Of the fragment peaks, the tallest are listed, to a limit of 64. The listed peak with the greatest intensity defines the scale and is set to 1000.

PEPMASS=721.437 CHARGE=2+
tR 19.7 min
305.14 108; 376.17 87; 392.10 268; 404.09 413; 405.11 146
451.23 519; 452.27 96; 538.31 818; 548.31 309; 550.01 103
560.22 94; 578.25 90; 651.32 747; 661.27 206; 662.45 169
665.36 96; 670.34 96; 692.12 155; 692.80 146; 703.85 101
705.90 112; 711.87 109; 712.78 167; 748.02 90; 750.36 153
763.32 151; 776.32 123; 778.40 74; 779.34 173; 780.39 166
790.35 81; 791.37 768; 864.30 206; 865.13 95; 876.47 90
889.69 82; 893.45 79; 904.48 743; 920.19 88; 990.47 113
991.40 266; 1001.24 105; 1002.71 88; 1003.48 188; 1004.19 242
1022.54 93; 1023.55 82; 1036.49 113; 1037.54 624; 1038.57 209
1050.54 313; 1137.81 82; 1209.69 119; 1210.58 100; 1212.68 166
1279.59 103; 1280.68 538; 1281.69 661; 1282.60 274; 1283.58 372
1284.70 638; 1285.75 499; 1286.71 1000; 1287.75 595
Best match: [+304.2054]-SWNVISK[+304.2054]
Estimated confidence: very high, 99%
Chemical formula: C52[13C]14H108N16[15N]2O17 | Calculated mass: 1440.8550 Da | Backbone bonds with an ion: 6 of 6 | Source protein: Mitochondrial import inner membrane translocase subunit TIM13 (TIM13, P53299) | Residues: 84-90 | Precursor neutral mass: 1440.859 Da
Ion assignments:
392.10	b_1
451.23	y_1
452.27	y_1 isotope
538.31	y_2
560.22	b_2-H2O
578.25	b_2
651.32	y_3
750.36	y_4
763.32	a_4
791.37	b_4
876.47	a_5
904.48	b_5
991.40	b_6
1050.54	y_6

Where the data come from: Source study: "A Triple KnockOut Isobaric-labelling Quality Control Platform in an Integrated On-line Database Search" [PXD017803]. organism=Saccharomyces cerevisiae. Digest: trypsin. The data were collected using CID fragmentation. Fragment tolerance: 0.5 m/z.